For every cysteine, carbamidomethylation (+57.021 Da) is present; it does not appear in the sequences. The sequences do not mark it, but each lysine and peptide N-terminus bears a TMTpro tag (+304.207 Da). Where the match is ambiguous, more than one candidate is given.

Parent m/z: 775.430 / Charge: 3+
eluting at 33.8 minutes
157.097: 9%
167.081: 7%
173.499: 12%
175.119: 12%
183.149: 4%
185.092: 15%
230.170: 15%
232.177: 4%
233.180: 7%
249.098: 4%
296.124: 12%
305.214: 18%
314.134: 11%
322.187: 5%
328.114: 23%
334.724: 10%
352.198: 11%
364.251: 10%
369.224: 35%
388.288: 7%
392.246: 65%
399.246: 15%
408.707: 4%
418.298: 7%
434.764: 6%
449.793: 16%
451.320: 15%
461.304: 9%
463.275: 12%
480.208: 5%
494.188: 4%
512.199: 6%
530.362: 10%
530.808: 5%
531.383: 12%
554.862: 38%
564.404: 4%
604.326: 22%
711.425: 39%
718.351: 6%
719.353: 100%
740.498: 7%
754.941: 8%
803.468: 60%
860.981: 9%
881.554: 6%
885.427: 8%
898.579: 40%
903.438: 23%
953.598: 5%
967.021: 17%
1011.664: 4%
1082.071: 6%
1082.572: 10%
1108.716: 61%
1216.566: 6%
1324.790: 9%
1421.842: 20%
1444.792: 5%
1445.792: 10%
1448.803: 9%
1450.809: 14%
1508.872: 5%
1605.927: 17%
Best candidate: SPDDPSPSEPLPKPPR
Match confidence: 99%
Mods: only the fixed ones; Monoisotopic mass: 2323.2669 Da; Bond coverage: 11 of 15; Protein match: Ankyrin repeat domain-containing protein 34A (Ankrd34a, Q5BJT1); Observed mass: 2323.268 Da; Order not fixed by the main ion series: P2-D3, S8-E9, P12-K13
Assignments:
157.097: 9% int(PS-CO)
167.081: 7% int(PS-H2O)
173.499: 12% ?
175.119: 12% y1
183.149: 4% ?
185.092: 15% int(PS)
230.170: 15% ?
232.177: 4% ?
233.180: 7% ?
249.098: 4% ?
296.124: 12% int(PSE-H2O)
305.214: 18% intact tag
314.134: 11% int(PSE)
322.187: 5% ?
328.114: 23% int(PDD)
334.724: 10% ?
352.198: 11% y3-NH3
364.251: 10% a1
369.224: 35% y3
388.288: 7% ?
392.246: 65% b1
399.246: 15% ?
408.707: 4% ?
418.298: 7% ?
434.764: 6% ?
449.793: 16% y5++
451.320: 15% ?
461.304: 9% a2
463.275: 12% ?
480.208: 5% ?
494.188: 4% ?
512.199: 6% int(PDDPS)
530.362: 10% int(PK)
530.808: 5% ?
531.383: 12% ?
554.862: 38% y7++
564.404: 4% ?
604.326: 22% b3
711.425: 39% y10++
718.351: 6% ?
719.353: 100% b4
740.498: 7% int(PLPK)
754.941: 8% y11++
803.468: 60% y12++
860.981: 9% y13++
881.554: 6% y5-NH3
885.427: 8% b6-H2O
898.579: 40% y5
903.438: 23% b6
953.598: 5% ?
967.021: 17% y15++
1011.664: 4% y6
1082.071: 6% ?
1082.572: 10% ?
1108.716: 61% y7
1216.566: 6% b9
1324.790: 9% y9
1421.842: 20% y10
1444.792: 5% ?
1445.792: 10% ?
1448.803: 9% ?
1450.809: 14% ?
1508.872: 5% y11
1605.927: 17% y12

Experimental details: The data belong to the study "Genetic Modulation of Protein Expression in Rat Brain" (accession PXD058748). Sampled organism(s): Rattus norvegicus. The sample: material: whole brain. The digest was prepared with trypsin. Acquisition: HCD on Orbitrap Fusion.